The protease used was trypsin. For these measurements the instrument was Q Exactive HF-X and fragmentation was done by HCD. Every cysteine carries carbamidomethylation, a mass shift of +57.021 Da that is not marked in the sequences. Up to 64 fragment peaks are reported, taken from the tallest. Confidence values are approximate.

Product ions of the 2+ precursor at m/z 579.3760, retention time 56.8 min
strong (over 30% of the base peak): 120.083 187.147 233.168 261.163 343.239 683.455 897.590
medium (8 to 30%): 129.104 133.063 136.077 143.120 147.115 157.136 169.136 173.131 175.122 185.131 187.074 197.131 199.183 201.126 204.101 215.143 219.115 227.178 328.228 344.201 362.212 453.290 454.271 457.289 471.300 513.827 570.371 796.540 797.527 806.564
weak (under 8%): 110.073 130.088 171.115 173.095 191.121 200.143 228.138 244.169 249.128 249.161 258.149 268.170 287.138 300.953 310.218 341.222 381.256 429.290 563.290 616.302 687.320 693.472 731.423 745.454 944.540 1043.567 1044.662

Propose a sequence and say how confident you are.
LFTILVQPVK (secure, 99%)

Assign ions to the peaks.
- immonium F, 120.08
- a2, 233.17
- y8, 897.59
- y3, 343.24
- y6, 683.46
- b2, 261.16
- int(TI-CO), 187.15
- y5, 570.37
- b3-H2O, 344.20
- y1, 147.12
- int(TI), 215.14
- y7, 796.54
- y1-H2O, 129.10
- b3, 362.21
- y4-NH3, 454.27
- int(PV), 197.13
- y4-H2O, 453.29
- int(PV-CO), 169.14
- y9-H2O^2+, 513.83
- y4, 471.30
- int(TIL), 328.23
- b4-H2O, 457.29
- int(IL), 227.18
- int(IL-CO), 199.18
- int(VQ-CO), 200.14
- y9, 1044.66
- y1-NH3, 130.09
- int(FT), 249.13
- int(VQ), 228.14
- int(LVQ), 341.22
- int(TIL-H2O), 310.22

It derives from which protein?
Putative phosphatase (yqeG, A0A2X0S1L9, Brochothrix thermosphacta), residues 131 to 140; the same sequence is also encoded elsewhere (other genes: 1).

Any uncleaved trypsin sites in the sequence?
Missed sites: 0.

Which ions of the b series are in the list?
b2 and b3.